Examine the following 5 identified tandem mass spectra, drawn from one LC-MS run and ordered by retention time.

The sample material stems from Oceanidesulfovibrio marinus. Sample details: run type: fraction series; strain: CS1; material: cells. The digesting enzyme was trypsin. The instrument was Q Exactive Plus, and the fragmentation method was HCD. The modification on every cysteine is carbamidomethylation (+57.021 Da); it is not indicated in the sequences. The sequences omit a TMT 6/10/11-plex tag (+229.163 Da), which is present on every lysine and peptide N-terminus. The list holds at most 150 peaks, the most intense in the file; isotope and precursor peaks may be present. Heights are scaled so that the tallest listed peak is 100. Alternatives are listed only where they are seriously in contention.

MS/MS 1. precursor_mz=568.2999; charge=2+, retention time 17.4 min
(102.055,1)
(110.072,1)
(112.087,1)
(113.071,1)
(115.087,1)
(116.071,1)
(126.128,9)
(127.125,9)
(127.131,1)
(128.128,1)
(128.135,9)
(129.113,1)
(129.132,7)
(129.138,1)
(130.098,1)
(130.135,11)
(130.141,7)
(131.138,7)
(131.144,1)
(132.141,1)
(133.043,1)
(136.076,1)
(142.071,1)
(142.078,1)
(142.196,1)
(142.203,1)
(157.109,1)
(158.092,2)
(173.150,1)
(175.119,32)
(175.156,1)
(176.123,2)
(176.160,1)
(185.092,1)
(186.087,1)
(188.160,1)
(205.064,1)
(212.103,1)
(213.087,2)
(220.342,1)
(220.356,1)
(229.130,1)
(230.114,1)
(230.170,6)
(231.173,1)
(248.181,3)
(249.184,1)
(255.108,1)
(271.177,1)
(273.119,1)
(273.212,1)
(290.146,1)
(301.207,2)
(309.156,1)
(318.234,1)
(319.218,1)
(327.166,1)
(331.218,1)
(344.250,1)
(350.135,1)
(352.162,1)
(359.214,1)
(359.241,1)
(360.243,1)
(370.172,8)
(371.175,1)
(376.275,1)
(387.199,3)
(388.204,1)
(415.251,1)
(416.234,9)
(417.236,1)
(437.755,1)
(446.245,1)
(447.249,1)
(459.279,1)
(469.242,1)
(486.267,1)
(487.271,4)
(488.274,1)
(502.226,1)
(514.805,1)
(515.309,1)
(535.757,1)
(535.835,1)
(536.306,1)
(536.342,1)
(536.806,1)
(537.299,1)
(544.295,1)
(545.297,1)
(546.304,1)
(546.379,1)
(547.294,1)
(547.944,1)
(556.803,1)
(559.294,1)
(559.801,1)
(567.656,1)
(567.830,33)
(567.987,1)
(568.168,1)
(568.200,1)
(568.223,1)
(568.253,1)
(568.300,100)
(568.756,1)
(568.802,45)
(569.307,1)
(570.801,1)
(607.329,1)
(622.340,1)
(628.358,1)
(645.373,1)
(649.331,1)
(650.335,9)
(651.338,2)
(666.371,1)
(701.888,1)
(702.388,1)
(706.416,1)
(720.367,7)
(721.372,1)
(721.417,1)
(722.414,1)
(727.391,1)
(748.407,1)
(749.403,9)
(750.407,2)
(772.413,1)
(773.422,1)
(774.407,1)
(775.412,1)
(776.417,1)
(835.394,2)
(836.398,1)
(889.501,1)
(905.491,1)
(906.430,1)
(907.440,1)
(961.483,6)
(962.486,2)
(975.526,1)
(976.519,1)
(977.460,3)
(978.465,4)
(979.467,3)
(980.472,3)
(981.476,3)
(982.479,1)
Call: ADAYVPDR
Probability: 0.99
Could also be: none
Error: -1.7 ppm; Share of listed intensity explained: 77%; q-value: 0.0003
What each peak is: 112.087 is imm. R-NH3, 126.128 is reporter, 127.125 is reporter, 127.131 is reporter, 128.128 is reporter, 128.135 is reporter, 129.113 is imm. R, 129.132 is reporter, 129.138 is reporter, 130.135 is reporter, 130.141 is reporter, 131.138 is reporter, 131.144 is reporter, 132.141 is reporter 13C, 136.076 is imm. Y, 157.109 is y(1)-H2O, 158.092 is y(1)-NH3, 175.119 is y(1), 176.123 is y(1) 13C, 185.092 is int PD-CO, 213.087 is int PD, 230.170 is intact tag, 231.173 is intact tag 13C, 273.119 is y(2)-NH3, 273.212 is a(1), 290.146 is y(2), 301.207 is b(1), 350.135 is int DAY, 370.172 is y(3)-NH3, 371.175 is y(3)-NH3 13C, 387.199 is y(3), 388.204 is y(3) 13C, 416.234 is b(2), 417.236 is b(2) 13C, 459.279 is a(3), 469.242 is y(4)-NH3, 486.267 is y(4), 487.271 is b(3), 488.274 is b(3) 13C, 559.294 is parent-H2O(2+), 559.801 is parent-H2O(2+) 13C, 568.300 is parent(2+), 568.802 is parent(2+) 13C, 569.307 is parent(2+) 13C2, 622.340 is a(4), 649.331 is y(5), 650.335 is b(4), 651.338 is b(4) 13C, 720.367 is y(6), 721.372 is y(6) 13C, 749.403 is b(5), 750.407 is b(5) 13C, 835.394 is y(7), 836.398 is y(7) 13C, 961.483 is b(7), 962.486 is b(7) 13C

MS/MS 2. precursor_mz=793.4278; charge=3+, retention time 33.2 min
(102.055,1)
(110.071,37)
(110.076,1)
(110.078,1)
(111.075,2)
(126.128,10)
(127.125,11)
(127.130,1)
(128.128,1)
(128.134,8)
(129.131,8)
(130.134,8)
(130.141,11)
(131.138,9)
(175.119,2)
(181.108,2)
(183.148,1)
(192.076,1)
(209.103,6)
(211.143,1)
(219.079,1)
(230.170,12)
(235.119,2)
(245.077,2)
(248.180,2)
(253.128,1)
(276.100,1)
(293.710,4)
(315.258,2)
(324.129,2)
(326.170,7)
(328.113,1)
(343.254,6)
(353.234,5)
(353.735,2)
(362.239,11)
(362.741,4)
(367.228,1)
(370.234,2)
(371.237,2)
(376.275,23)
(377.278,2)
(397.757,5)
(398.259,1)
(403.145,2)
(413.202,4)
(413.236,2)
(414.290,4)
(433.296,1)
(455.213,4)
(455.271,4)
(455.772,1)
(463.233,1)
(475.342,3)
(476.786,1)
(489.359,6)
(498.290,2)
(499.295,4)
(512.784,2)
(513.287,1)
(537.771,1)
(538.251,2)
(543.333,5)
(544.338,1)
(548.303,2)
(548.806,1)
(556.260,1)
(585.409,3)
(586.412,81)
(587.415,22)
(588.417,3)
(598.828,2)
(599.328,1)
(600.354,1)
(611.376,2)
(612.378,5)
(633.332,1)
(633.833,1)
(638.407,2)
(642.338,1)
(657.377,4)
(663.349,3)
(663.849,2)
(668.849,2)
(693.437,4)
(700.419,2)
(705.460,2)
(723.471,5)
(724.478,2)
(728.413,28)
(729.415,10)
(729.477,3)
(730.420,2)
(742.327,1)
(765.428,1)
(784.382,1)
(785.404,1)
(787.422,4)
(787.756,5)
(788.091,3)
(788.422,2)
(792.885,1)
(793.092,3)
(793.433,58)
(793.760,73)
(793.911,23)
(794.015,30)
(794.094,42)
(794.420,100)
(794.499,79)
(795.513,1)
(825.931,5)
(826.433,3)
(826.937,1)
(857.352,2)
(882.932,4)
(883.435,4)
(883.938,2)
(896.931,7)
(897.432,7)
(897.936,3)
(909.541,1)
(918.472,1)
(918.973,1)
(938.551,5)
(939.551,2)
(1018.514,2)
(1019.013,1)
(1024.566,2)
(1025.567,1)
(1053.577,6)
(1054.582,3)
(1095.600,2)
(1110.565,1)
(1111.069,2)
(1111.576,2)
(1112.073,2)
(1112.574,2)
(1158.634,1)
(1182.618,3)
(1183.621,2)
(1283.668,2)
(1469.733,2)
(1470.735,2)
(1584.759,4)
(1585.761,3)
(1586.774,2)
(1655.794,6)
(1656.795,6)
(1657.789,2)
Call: LAEGGAPLDETADDAHPLK
Probability: 0.99
Could also be: none
Error: +3.6 ppm; Share of listed intensity explained: 50%; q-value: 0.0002; Protein: Riboflavin biosynthesis protein RibD (ribD, A0ABX6NDG7); Protein positions: 235-253
What each peak is: 102.055 is imm. E, 110.071 is imm. H, 111.075 is imm. H 13C, 126.128 is reporter, 127.125 is reporter, 127.130 is reporter, 128.128 is reporter, 128.134 is reporter, 129.131 is reporter, 130.134 is reporter, 130.141 is reporter, 131.138 is reporter, 181.108 is int AH-CO, 183.148 is int PL-CO, 209.103 is int AH, 211.143 is int PL, 230.170 is intact tag, 235.119 is int HP, 245.077 is int DE, 293.710 is y(3)(2+), 315.258 is a(1), 324.129 is int DAH, 326.170 is int PLD, 343.254 is b(1), 362.239 is y(4)(2+), 362.741 is y(4)(2+) 13C, 376.275 is y(1), 377.278 is y(1) 13C, 397.757 is y(5)(2+), 398.259 is y(5)(2+) 13C, 403.145 is int TADD, 414.290 is b(2), 455.213 is int PLDE, 455.271 is y(6)(2+), 455.772 is y(6)(2+) 13C, 489.359 is y(2), 512.784 is y(7)(2+), 513.287 is y(7)(2+) 13C, 543.333 is b(3), 544.338 is b(3) 13C, 548.303 is y(8)(2+), 548.806 is y(8)(2+) 13C, 556.260 is int PLDET, 586.412 is y(3), 587.415 is y(3) 13C, 588.417 is y(3) 13C2, 598.828 is y(9)(2+), 599.328 is y(9)(2+) 13C, 600.354 is b(4), 657.377 is b(5), 663.349 is y(10)(2+), 663.849 is y(10)(2+) 13C, 700.419 is a(6), 705.460 is y(4)-H2O, 723.471 is y(4), 724.478 is y(4) 13C, 728.413 is b(6), 729.415 is b(6) 13C, 730.420 is b(6) 13C2, 787.422 is parent-H2O(3+), 787.756 is parent-H2O(3+) 13C, 788.091 is parent-H2O(3+) 13C2, 788.422 is parent-H2O(3+) 13C3, 825.931 is y(13)(2+), 826.433 is y(13)(2+) 13C, 826.937 is y(13)(2+) 13C2, 896.931 is b(16)(2+), 897.432 is b(16)(2+) 13C, 897.936 is b(16)(2+) 13C2, 909.541 is y(6), 918.472 is y(16)(2+), 918.973 is y(16)(2+) 13C, 938.551 is b(8), 939.551 is b(8) 13C, 1018.514 is y(18)(2+), 1019.013 is y(18)(2+) 13C, 1024.566 is y(7), 1025.567 is y(7) 13C, 1053.577 is b(9), 1054.582 is b(9) 13C, 1095.600 is y(8), 1182.618 is b(10), 1183.621 is b(10) 13C, 1283.668 is b(11), 1469.733 is b(13), 1470.735 is b(13) 13C, 1584.759 is b(14), 1585.761 is b(14) 13C, 1586.774 is b(14) 13C2, 1655.794 is b(15), 1656.795 is b(15) 13C, 1657.789 is b(15) 13C2

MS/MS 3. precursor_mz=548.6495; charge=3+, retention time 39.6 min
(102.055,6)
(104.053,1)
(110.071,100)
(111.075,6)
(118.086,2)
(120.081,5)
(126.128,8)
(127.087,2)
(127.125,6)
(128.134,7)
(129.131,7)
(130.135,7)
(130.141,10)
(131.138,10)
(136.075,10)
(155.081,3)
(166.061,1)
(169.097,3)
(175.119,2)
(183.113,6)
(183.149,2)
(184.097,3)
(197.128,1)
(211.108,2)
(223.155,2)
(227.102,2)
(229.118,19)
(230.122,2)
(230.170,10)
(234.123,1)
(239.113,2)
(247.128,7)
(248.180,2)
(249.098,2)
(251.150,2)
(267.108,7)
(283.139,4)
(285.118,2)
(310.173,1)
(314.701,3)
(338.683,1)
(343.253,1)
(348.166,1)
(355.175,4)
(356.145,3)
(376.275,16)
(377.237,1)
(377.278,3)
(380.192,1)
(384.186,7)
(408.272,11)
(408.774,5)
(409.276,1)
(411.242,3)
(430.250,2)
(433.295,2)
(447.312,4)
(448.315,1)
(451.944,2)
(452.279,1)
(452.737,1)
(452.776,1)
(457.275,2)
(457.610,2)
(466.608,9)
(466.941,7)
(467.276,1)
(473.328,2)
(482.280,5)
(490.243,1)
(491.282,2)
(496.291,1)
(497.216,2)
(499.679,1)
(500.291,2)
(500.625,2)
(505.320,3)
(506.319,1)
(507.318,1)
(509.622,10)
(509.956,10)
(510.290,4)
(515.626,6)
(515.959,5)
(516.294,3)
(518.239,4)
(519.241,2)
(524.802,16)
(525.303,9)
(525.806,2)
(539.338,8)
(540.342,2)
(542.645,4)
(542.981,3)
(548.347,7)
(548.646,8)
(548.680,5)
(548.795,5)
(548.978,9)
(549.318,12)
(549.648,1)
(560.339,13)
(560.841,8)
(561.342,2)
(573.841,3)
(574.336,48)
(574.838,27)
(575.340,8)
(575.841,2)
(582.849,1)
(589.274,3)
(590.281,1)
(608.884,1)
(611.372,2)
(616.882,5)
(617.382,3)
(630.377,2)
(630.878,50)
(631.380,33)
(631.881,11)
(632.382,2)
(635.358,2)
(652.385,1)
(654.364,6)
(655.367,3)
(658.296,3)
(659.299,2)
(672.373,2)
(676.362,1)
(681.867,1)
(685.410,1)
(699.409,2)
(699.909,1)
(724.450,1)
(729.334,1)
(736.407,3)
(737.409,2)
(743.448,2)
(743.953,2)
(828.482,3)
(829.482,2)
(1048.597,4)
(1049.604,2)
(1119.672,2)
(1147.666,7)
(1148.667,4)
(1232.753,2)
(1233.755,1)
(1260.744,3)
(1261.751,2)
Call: RLELYSGVLHEV
Probability: 0.99
Could also be: none
Error: +1.3 ppm; Share of listed intensity explained: 62%; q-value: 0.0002; Protein: ABC transporter ATP-binding protein (DQK91_20265, A0A6P1ZD68); Protein positions: 216-227
What each peak is: 102.055 is imm. E, 110.071 is imm. H, 111.075 is imm. H 13C, 118.086 is y(1), 126.128 is reporter, 127.125 is reporter, 128.134 is reporter, 129.131 is reporter, 130.135 is reporter, 130.141 is reporter, 131.138 is reporter, 136.075 is imm. Y, 223.155 is int LH-CO, 229.118 is y(2)-H2O, 230.122 is y(2)-H2O 13C, 230.170 is intact tag, 239.113 is int HE-CO, 247.128 is y(2), 249.098 is int HE-H2O, 251.150 is int LH, 267.108 is int HE, 314.701 is b(3)(2+), 380.192 is int LHE, 384.186 is y(3), 452.776 is b(5)(2+), 496.291 is b(6)(2+), 524.802 is b(7)(2+), 525.303 is b(7)(2+) 13C, 525.806 is b(7)(2+) 13C2, 542.645 is parent-H2O(3+), 542.981 is parent-H2O(3+) 13C, 548.646 is parent(3+), 548.978 is parent(3+) 13C, 574.336 is b(8)(2+), 574.838 is b(8)(2+) 13C, 575.340 is b(8)(2+) 13C2, 575.841 is b(8)(2+) 13C3, 611.372 is b(3)-NH3, 630.878 is b(9)(2+), 631.380 is b(9)(2+) 13C, 631.881 is b(9)(2+) 13C2, 632.382 is b(9)(2+) 13C3, 699.409 is b(10)(2+), 699.909 is b(10)(2+) 13C, 724.450 is b(4)-NH3, 1048.597 is b(7), 1049.604 is b(7) 13C, 1119.672 is a(8), 1147.666 is b(8), 1148.667 is b(8) 13C, 1232.753 is a(9), 1233.755 is a(9) 13C, 1260.744 is b(9), 1261.751 is b(9) 13C

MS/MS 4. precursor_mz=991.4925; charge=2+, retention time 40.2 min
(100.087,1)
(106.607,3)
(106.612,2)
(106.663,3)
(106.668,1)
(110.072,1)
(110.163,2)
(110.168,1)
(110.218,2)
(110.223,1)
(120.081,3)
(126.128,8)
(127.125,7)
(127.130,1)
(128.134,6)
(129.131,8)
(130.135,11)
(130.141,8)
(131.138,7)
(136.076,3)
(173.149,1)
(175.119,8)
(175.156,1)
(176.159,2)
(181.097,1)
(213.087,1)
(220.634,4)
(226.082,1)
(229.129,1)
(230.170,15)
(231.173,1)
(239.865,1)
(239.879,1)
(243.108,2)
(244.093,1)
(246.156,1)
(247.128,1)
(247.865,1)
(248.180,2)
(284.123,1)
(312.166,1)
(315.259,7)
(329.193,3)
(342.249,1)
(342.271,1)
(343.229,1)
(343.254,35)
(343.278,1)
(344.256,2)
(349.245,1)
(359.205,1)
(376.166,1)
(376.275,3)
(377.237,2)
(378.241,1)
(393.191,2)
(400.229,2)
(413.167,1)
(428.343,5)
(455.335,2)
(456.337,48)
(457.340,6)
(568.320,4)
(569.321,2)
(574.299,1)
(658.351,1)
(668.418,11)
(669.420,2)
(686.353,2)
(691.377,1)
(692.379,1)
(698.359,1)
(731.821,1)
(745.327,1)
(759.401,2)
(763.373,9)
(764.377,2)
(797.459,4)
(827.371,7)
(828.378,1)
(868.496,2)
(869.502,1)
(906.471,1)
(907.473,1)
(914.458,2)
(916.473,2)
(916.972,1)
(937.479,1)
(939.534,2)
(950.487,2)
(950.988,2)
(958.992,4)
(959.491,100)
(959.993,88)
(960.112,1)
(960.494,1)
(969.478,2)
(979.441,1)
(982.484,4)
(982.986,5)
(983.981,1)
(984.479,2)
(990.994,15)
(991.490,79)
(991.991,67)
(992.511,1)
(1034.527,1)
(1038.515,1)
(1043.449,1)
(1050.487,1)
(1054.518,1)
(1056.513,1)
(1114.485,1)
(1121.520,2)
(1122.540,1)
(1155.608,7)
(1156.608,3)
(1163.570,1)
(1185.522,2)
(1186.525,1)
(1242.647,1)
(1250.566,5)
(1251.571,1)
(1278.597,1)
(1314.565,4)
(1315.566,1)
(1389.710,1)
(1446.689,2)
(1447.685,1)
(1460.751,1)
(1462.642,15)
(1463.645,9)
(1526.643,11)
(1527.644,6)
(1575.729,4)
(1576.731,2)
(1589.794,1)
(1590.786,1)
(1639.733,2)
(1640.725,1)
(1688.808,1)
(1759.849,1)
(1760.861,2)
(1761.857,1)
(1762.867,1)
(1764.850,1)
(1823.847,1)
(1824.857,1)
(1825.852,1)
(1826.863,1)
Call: LLPDEAATDSFAEM[Oxidation]AR
Probability: 0.99
Could also be: none
Error: +2.0 ppm; Share of listed intensity explained: 83%; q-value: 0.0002; Protein: 4-alpha-glucanotransferase (malQ, A0A6P1ZKN4); Protein positions: 474-489
What each peak is: 120.081 is imm. F, 126.128 is reporter, 127.125 is reporter, 127.130 is reporter, 128.134 is reporter, 129.131 is reporter, 130.135 is reporter, 130.141 is reporter, 131.138 is reporter, 175.119 is y(1), 213.087 is int PD, 229.129 is y(2)-NH3, 230.170 is intact tag, 231.173 is intact tag 13C, 246.156 is y(2), 315.259 is a(1), 329.193 is y(3)-CH4SO, 343.254 is b(1), 344.256 is b(1) 13C, 376.166 is y(3)-NH3, 393.191 is y(3), 413.167 is int PDEA, 428.343 is a(2), 456.337 is b(2), 457.340 is b(2) 13C, 668.418 is b(4), 669.420 is b(4) 13C, 763.373 is y(7)-CH4SO, 764.377 is y(7)-CH4SO 13C, 797.459 is b(5), 827.371 is y(7), 828.378 is y(7) 13C, 868.496 is b(6), 869.502 is b(6) 13C, 939.534 is b(7), 959.491 is parent-CH4SO(2+), 959.993 is parent-CH4SO(2+) 13C, 960.494 is parent-CH4SO(2+) 13C2, 979.441 is y(9)-CH4SO, 982.484 is parent-H2O(2+), 982.986 is parent-H2O(2+) 13C, 991.490 is parent(2+), 991.991 is parent(2+) 13C, 1043.449 is y(9), 1050.487 is y(10)-CH4SO, 1114.485 is y(10), 1121.520 is y(11)-CH4SO, 1155.608 is b(9), 1156.608 is b(9) 13C, 1185.522 is y(11), 1186.525 is y(11) 13C, 1242.647 is b(10), 1250.566 is y(12)-CH4SO, 1251.571 is y(12)-CH4SO 13C, 1314.565 is y(12), 1315.566 is y(12) 13C, 1389.710 is b(11), 1460.751 is b(12), 1462.642 is y(14)-CH4SO, 1463.645 is y(14)-CH4SO 13C, 1526.643 is y(14), 1527.644 is y(14) 13C, 1575.729 is y(15)-CH4SO, 1576.731 is y(15)-CH4SO 13C, 1589.794 is b(13), 1590.786 is b(13) 13C, 1639.733 is y(15), 1640.725 is y(15) 13C

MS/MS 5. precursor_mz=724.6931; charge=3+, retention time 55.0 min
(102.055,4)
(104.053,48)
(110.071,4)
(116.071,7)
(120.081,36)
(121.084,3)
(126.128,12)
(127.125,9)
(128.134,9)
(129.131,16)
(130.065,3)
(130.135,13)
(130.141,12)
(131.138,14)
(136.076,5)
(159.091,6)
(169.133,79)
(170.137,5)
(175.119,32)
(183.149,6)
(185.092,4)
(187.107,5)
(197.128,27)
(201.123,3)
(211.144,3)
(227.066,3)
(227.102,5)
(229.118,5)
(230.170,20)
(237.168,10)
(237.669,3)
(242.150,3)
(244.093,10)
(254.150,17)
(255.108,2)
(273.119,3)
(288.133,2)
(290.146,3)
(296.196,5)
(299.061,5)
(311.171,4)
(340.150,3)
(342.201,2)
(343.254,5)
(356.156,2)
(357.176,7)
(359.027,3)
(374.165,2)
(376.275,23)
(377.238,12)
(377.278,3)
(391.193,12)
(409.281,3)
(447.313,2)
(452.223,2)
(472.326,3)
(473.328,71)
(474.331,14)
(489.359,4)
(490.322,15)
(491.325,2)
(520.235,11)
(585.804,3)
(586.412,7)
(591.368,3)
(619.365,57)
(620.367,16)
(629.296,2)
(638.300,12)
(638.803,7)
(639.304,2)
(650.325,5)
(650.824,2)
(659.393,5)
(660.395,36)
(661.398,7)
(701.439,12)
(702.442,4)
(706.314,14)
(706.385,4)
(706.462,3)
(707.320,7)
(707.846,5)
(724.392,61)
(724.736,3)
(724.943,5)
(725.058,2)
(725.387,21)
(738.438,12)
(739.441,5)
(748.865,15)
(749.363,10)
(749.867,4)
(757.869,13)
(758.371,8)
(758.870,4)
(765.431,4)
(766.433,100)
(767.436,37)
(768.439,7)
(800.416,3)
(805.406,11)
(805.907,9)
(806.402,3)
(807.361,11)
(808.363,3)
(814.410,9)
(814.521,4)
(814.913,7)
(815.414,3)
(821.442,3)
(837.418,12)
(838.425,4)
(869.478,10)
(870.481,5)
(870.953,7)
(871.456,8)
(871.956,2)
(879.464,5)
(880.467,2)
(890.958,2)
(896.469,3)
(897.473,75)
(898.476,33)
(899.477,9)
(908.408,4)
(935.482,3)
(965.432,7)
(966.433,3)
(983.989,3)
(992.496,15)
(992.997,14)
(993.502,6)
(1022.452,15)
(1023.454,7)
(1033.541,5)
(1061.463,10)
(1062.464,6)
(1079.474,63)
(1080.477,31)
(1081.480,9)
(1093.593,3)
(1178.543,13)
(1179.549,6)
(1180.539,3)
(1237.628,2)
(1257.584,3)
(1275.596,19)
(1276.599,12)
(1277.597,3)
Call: FIEFMPVGGGTTWETDR
Probability: 0.99
Could also be: none
Error: +0.7 ppm; Share of listed intensity explained: 63%; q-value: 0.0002; Protein: GTP 3',8-cyclase (moaA, A0A6P1ZJE9); Protein positions: 193-209
What each peak is: 102.055 is imm. E, 104.053 is imm. M, 120.081 is imm. F, 121.084 is imm. F 13C, 126.128 is reporter, 127.125 is reporter, 128.134 is reporter, 129.131 is reporter, 130.135 is reporter, 130.141 is reporter, 131.138 is reporter, 159.091 is imm. W, 169.133 is int PV-CO, 170.137 is int PV-CO 13C, 175.119 is y(1), 197.128 is int PV, 230.170 is intact tag, 254.150 is int PVG, 273.119 is y(2)-NH3, 288.133 is int TW, 290.146 is y(2), 311.171 is int PVGG, 374.165 is y(3)-NH3, 377.238 is b(1), 391.193 is y(3), 490.322 is b(2), 491.325 is b(2) 13C, 520.235 is y(4), 591.368 is a(3), 619.365 is b(3), 620.367 is b(3) 13C, 629.296 is y(12)-H2O(2+), 638.300 is y(12)(2+), 638.803 is y(12)(2+) 13C, 639.304 is y(12)(2+) 13C2, 706.314 is y(5), 707.320 is y(5) 13C, 738.438 is a(4), 739.441 is a(4) 13C, 766.433 is b(4), 767.436 is b(4) 13C, 768.439 is b(4) 13C2, 807.361 is y(6), 808.363 is y(6) 13C, 869.478 is a(5), 870.481 is a(5) 13C, 879.464 is b(5)-H2O, 880.467 is b(5)-H2O 13C, 897.473 is b(5), 898.476 is b(5) 13C, 899.477 is b(5) 13C2, 908.408 is y(7), 965.432 is y(8), 966.433 is y(8) 13C, 1022.452 is y(9), 1023.454 is y(9) 13C, 1061.463 is y(10)-H2O, 1062.464 is y(10)-H2O 13C, 1079.474 is y(10), 1080.477 is y(10) 13C, 1081.480 is y(10) 13C2, 1093.593 is b(7), 1178.543 is y(11), 1179.549 is y(11) 13C, 1257.584 is y(12)-H2O, 1275.596 is y(12), 1276.599 is y(12) 13C, 1277.597 is y(12) 13C2
Apparently also in the isolation window: EYSIDPVHENTILQDVIDLPK, charge 4, m/z 724.90; its peaks: 376.275 is y(1), 473.328 is y(2), 586.412 is y(3), 701.439 is y(4), 814.521 is y(5), 837.418 is b(5), 1033.541 is b(7)